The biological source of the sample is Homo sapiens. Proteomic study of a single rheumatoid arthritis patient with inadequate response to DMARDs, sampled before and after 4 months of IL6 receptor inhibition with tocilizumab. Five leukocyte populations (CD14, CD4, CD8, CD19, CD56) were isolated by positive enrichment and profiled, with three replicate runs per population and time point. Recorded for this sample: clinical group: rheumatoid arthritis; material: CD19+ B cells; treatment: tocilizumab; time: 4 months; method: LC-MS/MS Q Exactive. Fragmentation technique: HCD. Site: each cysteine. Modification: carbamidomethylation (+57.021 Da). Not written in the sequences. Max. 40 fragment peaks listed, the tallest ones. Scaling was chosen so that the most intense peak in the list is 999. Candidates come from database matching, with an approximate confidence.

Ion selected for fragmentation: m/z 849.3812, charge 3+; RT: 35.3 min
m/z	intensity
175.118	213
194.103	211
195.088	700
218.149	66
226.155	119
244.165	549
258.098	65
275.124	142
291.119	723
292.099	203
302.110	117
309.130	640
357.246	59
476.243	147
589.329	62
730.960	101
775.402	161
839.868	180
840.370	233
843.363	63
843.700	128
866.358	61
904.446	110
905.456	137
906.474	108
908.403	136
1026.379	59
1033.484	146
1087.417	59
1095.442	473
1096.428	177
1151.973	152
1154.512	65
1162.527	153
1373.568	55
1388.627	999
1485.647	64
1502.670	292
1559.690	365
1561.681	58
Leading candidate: (ac)-SYYTHRHGNPEEEEWLTAER
Estimated confidence: 99%
Modified residues: acetylation on the N-terminus
Theoretical neutral mass: 2545.1258 Da
Precursor mass error: -1.6 ppm
Explained intensity: 46%
Cleavages seen: 10 of 19
Protein: Ubiquitin carboxyl-terminal hydrolase 9X (USP9X, Q93008)
Observed mass: 2545.122 Da
Explained peaks: 175.118 [y1]; 309.130 [int(HGN)]; 476.243 [y4]; 589.329 [y5]; 775.402 [y6]; 839.868 [y14-H2O^2]; 840.370 [y14-NH3^2]; 843.700 [precursor-NH3^3]; 904.446 [y7]; 1033.484 [y8]; 1162.527 [y9]; 1388.627 [y11]; 1485.647 [y12-NH3]; 1502.670 [y12]; 1559.690 [y13]